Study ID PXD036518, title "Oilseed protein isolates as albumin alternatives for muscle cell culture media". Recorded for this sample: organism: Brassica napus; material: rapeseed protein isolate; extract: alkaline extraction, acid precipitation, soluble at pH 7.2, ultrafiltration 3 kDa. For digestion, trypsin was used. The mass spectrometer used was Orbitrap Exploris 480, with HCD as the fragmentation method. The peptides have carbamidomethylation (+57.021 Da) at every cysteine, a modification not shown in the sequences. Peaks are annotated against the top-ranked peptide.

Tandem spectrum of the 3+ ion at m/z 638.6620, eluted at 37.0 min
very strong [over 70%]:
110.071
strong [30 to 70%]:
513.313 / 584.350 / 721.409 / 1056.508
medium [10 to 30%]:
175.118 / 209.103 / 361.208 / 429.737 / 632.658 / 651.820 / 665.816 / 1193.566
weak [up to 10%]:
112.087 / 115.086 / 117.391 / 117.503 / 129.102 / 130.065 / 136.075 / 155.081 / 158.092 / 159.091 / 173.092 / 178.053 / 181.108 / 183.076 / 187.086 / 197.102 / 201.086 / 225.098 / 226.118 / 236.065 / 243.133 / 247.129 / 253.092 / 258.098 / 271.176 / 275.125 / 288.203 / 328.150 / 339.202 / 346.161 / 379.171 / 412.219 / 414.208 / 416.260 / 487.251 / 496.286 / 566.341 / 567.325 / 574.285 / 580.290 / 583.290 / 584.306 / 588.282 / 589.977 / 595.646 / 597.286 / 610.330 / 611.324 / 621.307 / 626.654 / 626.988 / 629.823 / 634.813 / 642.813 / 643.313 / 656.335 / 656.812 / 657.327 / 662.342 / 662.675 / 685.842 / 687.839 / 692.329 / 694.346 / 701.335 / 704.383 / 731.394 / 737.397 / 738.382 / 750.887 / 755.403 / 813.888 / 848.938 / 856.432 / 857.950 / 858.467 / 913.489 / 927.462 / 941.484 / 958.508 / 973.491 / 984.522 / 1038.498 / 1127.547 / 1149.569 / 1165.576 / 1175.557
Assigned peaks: H immonium = 110.07, R-NH3 immonium = 112.09, y1-NH3 = 158.09, W immonium = 159.09, a2 = 173.09, y1 = 175.12, internal-HA-CO = 181.11, b2-H2O = 183.08, b2 = 201.09, internal-HA = 209.10, internal-DH-CO = 225.10, internal-PQ = 226.12, internal-IE = 243.13, internal-HH-CO = 247.13, internal-DH = 253.09, y2-NH3 = 271.18, internal-HH = 275.13, y2 = 288.20, internal-PQL = 339.20, internal-HHA = 346.16, y6(2+) = 361.21, b4 = 414.21, y3 = 416.26, y7(2+) = 429.74, y8(2+) = 487.25, y4-NH3 = 496.29, y4 = 513.31, y5-NH3 = 567.33, y9(2+) = 580.29, y5 = 584.35, b10-H2O(2+) = 588.28, y15(3+) = 595.65, b10(2+) = 597.29, y10-NH3(2+) = 621.31, y10(2+) = 629.82, precursor-H2O(3+) = 632.66, b6 = 656.34, b11-H2O(2+) = 656.81, b11(2+) = 665.82, b12-H2O(2+) = 692.33, y11(2+) = 694.35, b12(2+) = 701.34, y6-NH3 = 704.38, y6 = 721.41, b7-H2O = 737.40, b7-NH3 = 738.38, y12(2+) = 750.89, b7 = 755.40, b14(2+) = 813.89, y14-NH3(2+) = 848.94, y7 = 858.47, a8 = 913.49, b8 = 941.48, y8 = 973.49, b9-H2O = 1038.50, b9 = 1056.51, a10 = 1165.58, b10-H2O = 1175.56, b10 = 1193.57
Peptide matches:
* EAGRIEVWDHHAPQLR (99%)
PTMs: none | Matched intensity: 86% | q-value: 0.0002 | Cleavage: one end was not made by the enzyme | Order not shown by the fragments: G3-R4